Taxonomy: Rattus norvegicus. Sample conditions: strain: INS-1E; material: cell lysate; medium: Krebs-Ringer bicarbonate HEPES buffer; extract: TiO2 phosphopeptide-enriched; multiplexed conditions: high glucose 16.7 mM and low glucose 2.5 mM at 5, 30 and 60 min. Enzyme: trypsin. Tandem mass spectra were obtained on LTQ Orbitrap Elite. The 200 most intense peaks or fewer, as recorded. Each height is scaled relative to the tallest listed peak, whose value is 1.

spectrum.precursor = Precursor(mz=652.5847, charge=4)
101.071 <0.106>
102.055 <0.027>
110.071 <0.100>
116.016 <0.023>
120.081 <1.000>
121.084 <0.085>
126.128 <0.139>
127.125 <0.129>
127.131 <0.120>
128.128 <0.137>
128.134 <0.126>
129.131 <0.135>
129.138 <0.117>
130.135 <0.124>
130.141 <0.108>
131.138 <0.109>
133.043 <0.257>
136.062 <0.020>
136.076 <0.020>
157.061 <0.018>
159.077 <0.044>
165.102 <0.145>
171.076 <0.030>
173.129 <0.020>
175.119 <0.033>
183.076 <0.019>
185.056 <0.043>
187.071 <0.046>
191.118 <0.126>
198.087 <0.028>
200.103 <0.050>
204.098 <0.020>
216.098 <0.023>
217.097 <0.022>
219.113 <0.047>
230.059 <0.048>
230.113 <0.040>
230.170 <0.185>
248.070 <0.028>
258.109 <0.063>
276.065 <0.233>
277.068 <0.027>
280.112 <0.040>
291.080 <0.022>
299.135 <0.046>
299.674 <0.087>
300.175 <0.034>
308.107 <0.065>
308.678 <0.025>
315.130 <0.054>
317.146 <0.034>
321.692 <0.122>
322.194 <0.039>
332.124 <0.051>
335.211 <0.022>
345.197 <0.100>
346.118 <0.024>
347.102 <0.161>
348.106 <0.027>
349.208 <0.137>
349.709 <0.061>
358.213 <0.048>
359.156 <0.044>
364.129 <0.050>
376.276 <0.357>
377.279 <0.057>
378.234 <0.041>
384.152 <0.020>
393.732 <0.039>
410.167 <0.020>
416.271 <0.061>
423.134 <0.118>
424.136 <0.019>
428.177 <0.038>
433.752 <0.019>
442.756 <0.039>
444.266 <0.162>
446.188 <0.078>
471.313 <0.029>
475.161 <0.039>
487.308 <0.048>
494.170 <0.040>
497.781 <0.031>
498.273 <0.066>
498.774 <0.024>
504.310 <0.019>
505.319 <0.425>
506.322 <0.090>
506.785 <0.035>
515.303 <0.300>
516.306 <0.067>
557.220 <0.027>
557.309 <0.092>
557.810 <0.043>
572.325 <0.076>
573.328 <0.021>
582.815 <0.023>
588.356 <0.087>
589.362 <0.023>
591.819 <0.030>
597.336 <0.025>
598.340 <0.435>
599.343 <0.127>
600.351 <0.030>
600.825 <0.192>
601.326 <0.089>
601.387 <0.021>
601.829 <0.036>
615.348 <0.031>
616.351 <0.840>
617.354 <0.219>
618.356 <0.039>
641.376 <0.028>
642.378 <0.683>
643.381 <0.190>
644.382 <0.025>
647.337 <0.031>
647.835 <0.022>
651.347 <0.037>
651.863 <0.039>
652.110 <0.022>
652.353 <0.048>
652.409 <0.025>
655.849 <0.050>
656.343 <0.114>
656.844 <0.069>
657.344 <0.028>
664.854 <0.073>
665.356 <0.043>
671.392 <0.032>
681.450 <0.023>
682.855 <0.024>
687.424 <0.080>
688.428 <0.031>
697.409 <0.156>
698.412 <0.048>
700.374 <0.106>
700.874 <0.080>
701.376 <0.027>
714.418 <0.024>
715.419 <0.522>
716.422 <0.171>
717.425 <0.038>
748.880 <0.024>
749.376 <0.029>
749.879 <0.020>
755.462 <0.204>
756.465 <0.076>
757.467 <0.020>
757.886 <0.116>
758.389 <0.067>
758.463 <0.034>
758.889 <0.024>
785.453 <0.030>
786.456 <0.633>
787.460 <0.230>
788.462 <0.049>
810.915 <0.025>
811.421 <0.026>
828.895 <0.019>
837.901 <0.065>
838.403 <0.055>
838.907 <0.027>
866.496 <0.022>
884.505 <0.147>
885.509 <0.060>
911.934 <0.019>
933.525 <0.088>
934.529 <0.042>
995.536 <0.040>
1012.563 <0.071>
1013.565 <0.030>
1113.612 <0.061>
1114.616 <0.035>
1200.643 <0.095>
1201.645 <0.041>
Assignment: (+229.16)-DVATVAFC(+57.02)DAQSTQEIHEK(+229.16)
Reliability: 0.99
PTMs: a TMT 6/10/11-plex tag on the N-terminus, carbamidomethylation on C8 and a TMT 6/10/11-plex tag on K19
Cleavages seen: 18 of 18
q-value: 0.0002
Protein match: C-terminal-binding protein 1 (Ctbp1, Q9Z2F5)
Residues: 36-54
Taxon: Rattus norvegicus
Observed mass: 2606.310 Da
Order not shown by the fragments: none
Ion assignments: {"101.071": "imm(Q)", "102.055": "imm(E)", "110.071": "imm(H)", "120.081": "imm(F)", "121.084": "imm(F) M+1", "126.128": "reporter", "127.125": "reporter", "127.131": "reporter", "128.128": "reporter", "128.134": "reporter", "129.131": "reporter", "129.138": "reporter", "130.135": "reporter", "130.141": "reporter", "131.138": "reporter", "133.043": "imm(C(cam))", "159.077": "int(DA-CO)", "187.071": "int(DA)", "191.118": "int(AF-CO)", "198.087": "int(QS-H2O)", "200.103": "int(AQ)", "216.098": "int(QS)", "219.113": "int(AF)", "230.113": "int(TQ)", "230.170": "intact tag", "248.070": "int(C(+57.02)D-CO)", "258.109": "int(QE)", "276.065": "int(C(+57.02)D)", "277.068": "int(C(+57.02)D) M+1", "280.112": "int(FC(+57.02)-CO)", "299.135": "int(QST-H2O)", "308.107": "int(FC(+57.02))", "315.130": "int(DAQ)", "317.146": "int(QST)", "321.692": "y3 2+", "322.194": "y3 2+ M+1", "345.197": "b1", "347.102": "int(C(+57.02)DA)", "348.106": "int(C(+57.02)DA) M+1", "359.156": "int(TQE)", "376.276": "y1", "377.279": "y1 M+1", "378.234": "y4 2+", "416.271": "a2", "423.134": "int(FC(+57.02)D)", "424.136": "int(FC(+57.02)D) M+1", "433.752": "y5-H2O 2+", "442.756": "y5 2+", "444.266": "b2", "446.188": "int(STQE)", "475.161": "int(C(+57.02)DAQ)", "487.308": "a3", "494.170": "int(AFC(+57.02)D)", "497.781": "y6-H2O 2+", "498.273": "y6-NH3 2+", "498.774": "y6-NH3 2+ M+1", "505.319": "y2", "506.322": "y2 M+1", "506.785": "y6 2+", "515.303": "b3", "516.306": "b3 M+1", "557.309": "y7 2+", "557.810": "y7 2+ M+1", "588.356": "a4", "589.362": "a4 M+1", "591.819": "y8-H2O 2+", "598.340": "b4-H2O", "599.343": "b4-H2O M+1", "600.351": "b4-H2O M+2", "600.825": "y8 2+", "601.326": "y8 2+ M+1", "601.829": "y8 2+ M+2", "616.351": "b4", "617.354": "b4 M+1", "618.356": "b4 M+2", "642.378": "y3", "643.381": "y3 M+1", "644.382": "y3 M+2", "655.849": "y9-H2O 2+", "656.343": "y9-NH3 2+", "656.844": "y9-NH3 2+ M+1", "657.344": "y9-NH3 2+ M+2", "664.854": "y9 2+", "665.356": "y9 2+ M+1", "687.424": "a5", "688.428": "a5 M+1", "697.409": "b5-H2O", "698.412": "b5-H2O M+1", "700.374": "y10 2+", "700.874": "y10 2+ M+1", "701.376": "y10 2+ M+2", "715.419": "b5", "716.422": "b5 M+1", "717.425": "b5 M+2", "748.880": "y11-H2O 2+", "749.376": "y11-NH3 2+", "749.879": "y11-NH3 2+ M+1", "755.462": "y4", "756.465": "y4 M+1", "757.467": "y4 M+2", "757.886": "y11 2+", "758.389": "y11 2+ M+1", "758.463": "a6", "758.889": "y11 2+ M+2", "786.456": "b6", "787.460": "b6 M+1", "788.462": "b6 M+2", "828.895": "y12-H2O 2+", "837.901": "y12 2+", "838.403": "y12 2+ M+1", "838.907": "y12 2+ M+2", "866.496": "y5-H2O", "884.505": "y5", "885.509": "y5 M+1", "933.525": "b7", "934.529": "b7 M+1", "995.536": "y6-NH3", "1012.563": "y6", "1013.565": "y6 M+1", "1113.612": "y7", "1114.616": "y7 M+1", "1200.643": "y8", "1201.645": "y8 M+1"}